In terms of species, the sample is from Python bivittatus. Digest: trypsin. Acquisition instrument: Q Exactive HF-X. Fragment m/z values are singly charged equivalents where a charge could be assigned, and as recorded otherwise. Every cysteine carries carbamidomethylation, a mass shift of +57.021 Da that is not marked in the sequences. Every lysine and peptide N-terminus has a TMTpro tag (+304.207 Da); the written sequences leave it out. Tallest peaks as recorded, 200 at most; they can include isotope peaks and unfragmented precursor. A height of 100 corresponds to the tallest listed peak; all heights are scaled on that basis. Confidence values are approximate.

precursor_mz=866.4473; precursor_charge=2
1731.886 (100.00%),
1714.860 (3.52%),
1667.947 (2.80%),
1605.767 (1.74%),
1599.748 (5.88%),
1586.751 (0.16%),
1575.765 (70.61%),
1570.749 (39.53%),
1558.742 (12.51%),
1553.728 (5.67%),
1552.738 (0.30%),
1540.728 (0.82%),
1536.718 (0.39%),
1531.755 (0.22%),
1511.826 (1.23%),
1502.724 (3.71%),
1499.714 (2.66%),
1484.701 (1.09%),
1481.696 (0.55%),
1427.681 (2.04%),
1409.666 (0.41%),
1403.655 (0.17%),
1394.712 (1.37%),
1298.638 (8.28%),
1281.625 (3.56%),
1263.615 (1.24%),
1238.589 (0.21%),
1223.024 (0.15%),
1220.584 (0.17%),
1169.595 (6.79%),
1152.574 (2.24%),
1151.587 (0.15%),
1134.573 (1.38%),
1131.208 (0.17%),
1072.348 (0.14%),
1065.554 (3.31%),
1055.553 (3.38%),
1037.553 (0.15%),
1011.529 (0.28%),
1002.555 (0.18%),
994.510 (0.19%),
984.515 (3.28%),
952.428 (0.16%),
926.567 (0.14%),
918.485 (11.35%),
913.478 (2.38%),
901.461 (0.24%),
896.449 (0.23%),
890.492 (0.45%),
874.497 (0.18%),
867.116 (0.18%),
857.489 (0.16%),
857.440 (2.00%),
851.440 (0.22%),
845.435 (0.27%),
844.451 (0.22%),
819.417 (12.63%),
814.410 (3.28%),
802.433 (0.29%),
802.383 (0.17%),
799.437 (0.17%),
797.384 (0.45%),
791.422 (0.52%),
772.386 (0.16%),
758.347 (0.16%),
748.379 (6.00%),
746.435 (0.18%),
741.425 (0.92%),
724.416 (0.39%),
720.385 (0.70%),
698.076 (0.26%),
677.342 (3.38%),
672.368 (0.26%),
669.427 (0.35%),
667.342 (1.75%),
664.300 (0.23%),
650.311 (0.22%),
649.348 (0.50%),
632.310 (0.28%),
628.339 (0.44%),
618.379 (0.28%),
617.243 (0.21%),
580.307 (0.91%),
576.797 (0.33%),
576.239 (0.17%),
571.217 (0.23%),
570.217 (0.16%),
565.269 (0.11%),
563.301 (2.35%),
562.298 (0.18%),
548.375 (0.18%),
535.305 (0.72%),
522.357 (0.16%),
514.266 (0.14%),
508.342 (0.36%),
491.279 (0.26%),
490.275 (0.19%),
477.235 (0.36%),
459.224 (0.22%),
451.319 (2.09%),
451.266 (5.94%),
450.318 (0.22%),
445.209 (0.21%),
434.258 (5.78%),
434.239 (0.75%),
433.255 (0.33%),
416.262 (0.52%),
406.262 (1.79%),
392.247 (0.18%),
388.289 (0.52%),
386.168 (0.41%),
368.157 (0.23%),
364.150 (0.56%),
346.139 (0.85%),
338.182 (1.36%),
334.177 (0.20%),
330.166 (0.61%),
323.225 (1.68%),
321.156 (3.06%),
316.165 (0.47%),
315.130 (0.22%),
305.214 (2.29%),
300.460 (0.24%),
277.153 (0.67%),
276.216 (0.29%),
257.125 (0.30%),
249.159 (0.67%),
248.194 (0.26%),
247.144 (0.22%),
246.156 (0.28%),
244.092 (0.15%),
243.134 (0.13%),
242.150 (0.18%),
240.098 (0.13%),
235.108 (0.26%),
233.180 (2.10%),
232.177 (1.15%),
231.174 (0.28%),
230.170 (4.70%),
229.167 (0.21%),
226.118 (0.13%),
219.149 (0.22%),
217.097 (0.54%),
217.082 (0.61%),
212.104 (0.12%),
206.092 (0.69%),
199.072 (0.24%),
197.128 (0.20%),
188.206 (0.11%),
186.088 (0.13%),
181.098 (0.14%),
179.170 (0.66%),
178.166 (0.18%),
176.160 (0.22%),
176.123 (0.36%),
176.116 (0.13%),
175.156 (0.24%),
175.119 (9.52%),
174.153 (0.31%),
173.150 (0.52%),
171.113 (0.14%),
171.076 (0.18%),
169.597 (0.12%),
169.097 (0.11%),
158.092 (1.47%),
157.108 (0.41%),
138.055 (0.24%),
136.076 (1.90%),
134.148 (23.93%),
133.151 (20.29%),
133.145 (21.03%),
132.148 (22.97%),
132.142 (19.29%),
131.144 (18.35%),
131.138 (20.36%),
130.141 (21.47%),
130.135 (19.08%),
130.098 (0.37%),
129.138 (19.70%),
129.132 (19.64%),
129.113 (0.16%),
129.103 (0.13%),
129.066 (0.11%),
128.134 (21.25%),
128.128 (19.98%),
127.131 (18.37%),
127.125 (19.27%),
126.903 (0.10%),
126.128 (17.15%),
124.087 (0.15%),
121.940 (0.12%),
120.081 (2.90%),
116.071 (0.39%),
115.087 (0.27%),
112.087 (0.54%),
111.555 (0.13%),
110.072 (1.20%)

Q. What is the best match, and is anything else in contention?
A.
#1 EENAAVFSELYR (0.99)

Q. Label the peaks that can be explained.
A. immonium R-NH3 (112.087), immonium F (120.081), reporter ion (126.128), reporter ion (127.125), reporter ion (127.131), reporter ion (128.128), reporter ion (128.134), immonium R (129.113), reporter ion (129.132), reporter ion (129.138), reporter ion (130.135), reporter ion (130.141), reporter ion (131.138), reporter ion (131.144), reporter ion (132.142), reporter ion (132.148), reporter ion (133.145), reporter ion (133.151), reporter ion (134.148), immonium Y (136.076), y1-H2O (157.108), y1-NH3 (158.092), y1 (175.119), y1 iso1 (176.123), internal AAV (242.150), internal NAA (257.125), tag ion (305.214), internal ENA (315.130), internal VFS-H2O (316.165), y2-NH3 (321.156), internal SEL (330.166), internal VFS (334.177), y2 (338.182), internal FSE-H2O (346.139), internal FSE (364.150), internal ENAA (386.168), a1 (406.262), y3-H2O (433.255), y3-NH3 (434.239), b1 (434.258), y3 (451.266), internal FSEL (477.235), a2 (535.305), y4-H2O (562.298), b2 (563.301), y4 (580.307), a3 (649.348), y5-NH3 (650.311), y5 (667.342), b3 (677.342), a4 (720.385), b4 (748.379), a5 (791.422), y6-NH3 (797.384), b5-NH3 (802.383), y6 (814.410), b5 (819.417), parent-H2O++ (857.440), a6 (890.492), y7-NH3 (896.449), b6-NH3 (901.461), y7 (913.478), b6 (918.485), y8 (984.515), a7 (1037.553), y9 (1055.553), b7 (1065.554), b8-H2O (1134.573), y10-H2O (1151.587), y10 (1169.595), b9-H2O (1263.615), b9 (1281.625), y11 (1298.638), b10 (1394.712), parent (1731.886)

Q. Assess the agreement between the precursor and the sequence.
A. We calculate m/z 866.4473, so the error is 0.0 ppm.

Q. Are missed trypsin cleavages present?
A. The peptide contains none.

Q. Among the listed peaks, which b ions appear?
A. b1, b2, b3, b4, b5, b6, b7, b9 and b10.